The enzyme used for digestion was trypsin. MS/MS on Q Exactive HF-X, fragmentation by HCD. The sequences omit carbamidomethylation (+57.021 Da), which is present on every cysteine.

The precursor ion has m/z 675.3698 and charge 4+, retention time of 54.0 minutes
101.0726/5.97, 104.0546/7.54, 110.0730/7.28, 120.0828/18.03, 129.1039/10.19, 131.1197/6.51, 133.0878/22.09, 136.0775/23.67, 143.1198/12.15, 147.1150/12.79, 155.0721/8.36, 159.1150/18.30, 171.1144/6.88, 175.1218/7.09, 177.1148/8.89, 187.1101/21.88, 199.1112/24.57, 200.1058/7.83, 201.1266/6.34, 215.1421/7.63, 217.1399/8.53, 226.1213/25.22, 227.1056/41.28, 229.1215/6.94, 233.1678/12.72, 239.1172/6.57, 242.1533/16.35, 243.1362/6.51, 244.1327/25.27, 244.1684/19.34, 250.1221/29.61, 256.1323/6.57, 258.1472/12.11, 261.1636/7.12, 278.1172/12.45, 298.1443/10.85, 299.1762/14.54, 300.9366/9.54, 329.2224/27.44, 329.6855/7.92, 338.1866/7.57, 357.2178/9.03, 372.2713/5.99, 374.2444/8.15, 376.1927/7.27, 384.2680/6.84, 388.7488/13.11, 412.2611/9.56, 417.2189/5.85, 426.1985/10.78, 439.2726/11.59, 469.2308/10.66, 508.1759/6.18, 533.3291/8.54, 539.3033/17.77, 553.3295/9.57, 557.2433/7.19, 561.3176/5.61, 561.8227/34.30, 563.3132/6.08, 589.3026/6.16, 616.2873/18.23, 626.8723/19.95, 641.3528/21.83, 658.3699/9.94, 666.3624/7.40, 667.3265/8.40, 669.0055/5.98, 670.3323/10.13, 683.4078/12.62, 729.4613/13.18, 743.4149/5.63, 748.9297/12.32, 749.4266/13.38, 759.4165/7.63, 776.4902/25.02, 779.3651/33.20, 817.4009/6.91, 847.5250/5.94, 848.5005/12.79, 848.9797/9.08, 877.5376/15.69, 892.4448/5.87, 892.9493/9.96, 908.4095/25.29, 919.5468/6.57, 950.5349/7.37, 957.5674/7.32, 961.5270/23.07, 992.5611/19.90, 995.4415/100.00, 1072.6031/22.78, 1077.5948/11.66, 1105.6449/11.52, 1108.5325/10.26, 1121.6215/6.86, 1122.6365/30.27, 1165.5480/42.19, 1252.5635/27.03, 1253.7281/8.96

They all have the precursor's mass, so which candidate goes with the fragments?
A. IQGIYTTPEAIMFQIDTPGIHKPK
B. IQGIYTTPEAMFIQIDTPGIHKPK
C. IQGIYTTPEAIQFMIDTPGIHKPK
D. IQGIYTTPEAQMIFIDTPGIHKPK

D (IQGIYTTPEAQMIFIDTPGIHKPK). Count of matched b and y ions: 14 for A, 14 for B, 14 for C and 16 for D.

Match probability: 99%
Labelled peaks: 147.12 -> y1+ | 244.17 -> y2+ | 776.49 -> y7+ | 388.75 -> y7++ | 877.54 -> y8+ | 439.27 -> y8++ | 992.56 -> y9+ | 1105.64 -> y10+ | 553.33 -> y10++ | 683.41 -> y12++ | 748.93 -> y13++ | 961.53 -> y17++ | 641.35 -> y17+++ | 242.15 -> b2+ | 299.18 -> b3+ | 412.26 -> b4+ | 129.10 -> y1-H2O+ | 658.37 -> b6-H2O+ | 759.42 -> b7-H2O+ | 384.27 -> a4+ | 256.13 -> internal TPG | 298.14 -> internal PEA | 376.19 -> internal FID | 533.33 -> internal PGIHK | 557.24 -> internal PEAQM | 670.33 -> internal PEAQMI | 101.07 -> immonium Q | 104.05 -> immonium M | 110.07 -> immonium H | 120.08 -> immonium F | 136.08 -> immonium Y | 749.43 -> y13++ isotope